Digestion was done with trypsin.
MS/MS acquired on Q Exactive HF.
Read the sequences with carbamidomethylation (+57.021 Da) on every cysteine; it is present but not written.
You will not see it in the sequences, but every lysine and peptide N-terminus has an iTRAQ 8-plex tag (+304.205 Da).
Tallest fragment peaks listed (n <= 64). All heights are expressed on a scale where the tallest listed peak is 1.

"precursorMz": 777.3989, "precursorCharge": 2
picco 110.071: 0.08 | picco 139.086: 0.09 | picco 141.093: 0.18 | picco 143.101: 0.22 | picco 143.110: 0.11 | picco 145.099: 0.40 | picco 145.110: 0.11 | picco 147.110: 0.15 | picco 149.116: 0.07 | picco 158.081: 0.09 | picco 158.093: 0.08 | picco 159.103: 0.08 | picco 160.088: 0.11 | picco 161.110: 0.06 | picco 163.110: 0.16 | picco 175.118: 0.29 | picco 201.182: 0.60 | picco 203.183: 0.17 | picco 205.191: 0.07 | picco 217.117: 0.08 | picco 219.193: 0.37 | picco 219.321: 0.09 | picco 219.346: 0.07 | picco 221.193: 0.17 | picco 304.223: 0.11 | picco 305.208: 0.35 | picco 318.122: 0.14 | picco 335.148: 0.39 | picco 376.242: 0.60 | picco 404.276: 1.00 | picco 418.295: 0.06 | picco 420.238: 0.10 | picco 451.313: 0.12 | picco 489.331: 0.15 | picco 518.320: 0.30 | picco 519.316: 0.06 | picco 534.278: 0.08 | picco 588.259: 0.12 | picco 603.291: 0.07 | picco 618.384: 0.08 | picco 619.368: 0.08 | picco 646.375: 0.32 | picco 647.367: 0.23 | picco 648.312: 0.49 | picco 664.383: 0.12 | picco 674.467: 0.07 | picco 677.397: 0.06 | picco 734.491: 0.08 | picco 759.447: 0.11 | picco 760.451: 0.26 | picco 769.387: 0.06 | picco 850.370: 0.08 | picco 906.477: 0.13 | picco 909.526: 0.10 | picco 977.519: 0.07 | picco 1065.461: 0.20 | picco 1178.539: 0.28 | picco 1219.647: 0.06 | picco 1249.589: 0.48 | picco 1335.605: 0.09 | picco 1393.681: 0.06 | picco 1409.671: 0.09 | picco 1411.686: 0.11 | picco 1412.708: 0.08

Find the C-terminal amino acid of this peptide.
Arginine, written R.

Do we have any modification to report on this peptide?
Modifications to report: none.

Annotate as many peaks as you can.
175.12 [y1], 335.15 [y2], 648.31 [y5], 850.37 [y7], 1065.46 [y9], 1178.54 [y10], 489.33 [b2], 906.48 [b6], 977.52 [b7], 1219.65 [b9], 158.09 [y1-NH3], 318.12 [y2-NH3]

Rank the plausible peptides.
ALSQSDALECR, firm

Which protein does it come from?
Coatomer subunit epsilon (C7M84_001390, A0A423TTZ4), residues 129 to 139.

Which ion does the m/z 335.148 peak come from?
The peak at m/z 335.148 is the ion y2, which here means the last 2 residues (CR), charge 1+.

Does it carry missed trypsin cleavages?
There are none.